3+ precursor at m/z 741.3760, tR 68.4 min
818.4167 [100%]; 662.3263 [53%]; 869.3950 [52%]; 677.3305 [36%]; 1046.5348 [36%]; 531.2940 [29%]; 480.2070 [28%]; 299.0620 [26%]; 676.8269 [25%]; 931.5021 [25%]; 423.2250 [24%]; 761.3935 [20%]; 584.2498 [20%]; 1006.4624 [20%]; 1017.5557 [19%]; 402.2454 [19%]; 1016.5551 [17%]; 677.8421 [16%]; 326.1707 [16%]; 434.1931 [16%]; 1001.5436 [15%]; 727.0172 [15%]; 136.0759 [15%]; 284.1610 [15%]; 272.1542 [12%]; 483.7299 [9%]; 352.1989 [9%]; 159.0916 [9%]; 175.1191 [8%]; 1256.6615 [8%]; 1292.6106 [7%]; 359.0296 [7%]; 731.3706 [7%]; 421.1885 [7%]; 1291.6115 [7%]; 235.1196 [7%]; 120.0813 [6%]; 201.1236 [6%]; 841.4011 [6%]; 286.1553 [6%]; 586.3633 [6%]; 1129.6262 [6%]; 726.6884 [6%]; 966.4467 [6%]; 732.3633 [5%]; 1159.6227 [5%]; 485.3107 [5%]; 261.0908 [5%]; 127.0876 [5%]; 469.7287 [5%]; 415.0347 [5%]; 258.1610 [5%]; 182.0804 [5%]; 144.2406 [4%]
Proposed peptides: {"VWPHADYPPIDIGVMELNR": "secure, 99%"}
PTMs: none
Error: +3.2 ppm
Share of listed intensity explained: 59%
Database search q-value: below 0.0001
From protein: Catalase (katA, P0A327)
Protein positions: 281-299
Protein's organism: Brucella abortus
Neutral mass: 2221.106 Da
Residues the ladder does not order: V1-W2, P3-Y7, L17-N18
Peak labels:
imm(Y): 136.0759
imm(W): 159.0916
y1: 175.1191
internal-PH: 235.1196
a2: 258.1610
internal-ME: 261.0908
b2: 286.1553
internal-PID: 326.1707
y3: 402.2454
internal-PPID: 423.2250
b8 2+: 483.7299
y4: 531.2940
internal-PHADY: 584.2498
y5: 662.3263
b13 2+: 731.3706
y6: 761.3935
y7: 818.4167
a7: 841.4011
b7: 869.3950
y8: 931.5021
b8: 966.4467
y9: 1046.5348
y10: 1159.6227
y11: 1256.6615
b11: 1291.6115
b11 iso1: 1292.6106

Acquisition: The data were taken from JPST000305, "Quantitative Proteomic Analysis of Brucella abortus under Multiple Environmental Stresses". Organism of origin: Brucella abortus. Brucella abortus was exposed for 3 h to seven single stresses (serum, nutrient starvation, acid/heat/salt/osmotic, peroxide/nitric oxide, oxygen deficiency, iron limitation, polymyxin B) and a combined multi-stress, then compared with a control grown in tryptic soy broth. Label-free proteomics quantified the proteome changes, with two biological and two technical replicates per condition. Sample conditions: strain: 104-M; material: cells. Digestion was done with trypsin. Spectra from Q Exactive.